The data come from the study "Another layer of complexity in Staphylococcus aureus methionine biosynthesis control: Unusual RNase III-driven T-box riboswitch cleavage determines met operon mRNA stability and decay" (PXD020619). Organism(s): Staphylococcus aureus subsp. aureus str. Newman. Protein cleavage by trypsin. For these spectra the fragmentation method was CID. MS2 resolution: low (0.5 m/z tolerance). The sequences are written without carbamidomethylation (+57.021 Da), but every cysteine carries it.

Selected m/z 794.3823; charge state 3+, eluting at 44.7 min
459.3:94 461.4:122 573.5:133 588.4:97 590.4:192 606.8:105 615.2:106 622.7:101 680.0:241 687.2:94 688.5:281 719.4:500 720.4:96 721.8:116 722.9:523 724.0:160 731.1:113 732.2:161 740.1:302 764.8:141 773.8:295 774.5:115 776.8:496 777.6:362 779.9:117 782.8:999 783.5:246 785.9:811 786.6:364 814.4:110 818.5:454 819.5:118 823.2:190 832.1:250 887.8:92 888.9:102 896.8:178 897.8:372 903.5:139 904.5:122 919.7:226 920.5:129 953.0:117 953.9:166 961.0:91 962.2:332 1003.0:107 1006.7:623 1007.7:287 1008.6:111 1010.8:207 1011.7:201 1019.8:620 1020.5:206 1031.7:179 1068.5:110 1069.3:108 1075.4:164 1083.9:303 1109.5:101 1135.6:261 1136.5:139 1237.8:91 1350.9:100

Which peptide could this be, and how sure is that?
TNKDESVEKNTESTVEETNVK
Match probability: 0.99
Alternative assignments: n/a

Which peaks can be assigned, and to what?
y4 at 461.4 | y5 at 590.4 | y6 at 719.4 | y7 at 818.5 | y8 at 919.7 | y9 at 1006.7 | y10 at 1135.6 | y13^2 at 740.1 | y16^2 at 897.8 | y17^2 at 962.2 | y18^2 at 1019.8 | y19^2 at 1083.9 | b4 at 459.3 | b5 at 588.4 | b7 at 774.5 | b8 at 903.5 | b9 at 1031.7 | b10^2 at 573.5 | b12^2 at 688.5 | b13^2 at 732.2 | b14^2 at 782.8 | b15^2 at 832.1 | b16^2 at 896.8 | b17^2 at 961.0 | b19^2 at 1068.5 | y19^3 or b13-H2O^2 at 722.9 | y6 13C at 720.4 | y7 13C at 819.5 | y8 13C at 920.5 | y9 13C at 1007.7 | y10 13C at 1136.5

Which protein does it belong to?
Protein GrpE (grpE, A6QHC4), residues 2 to 22.

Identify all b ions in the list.
b4, b5, b7, b8, b9, b10, b12, b13, b14, b15, b16, b17 and b19.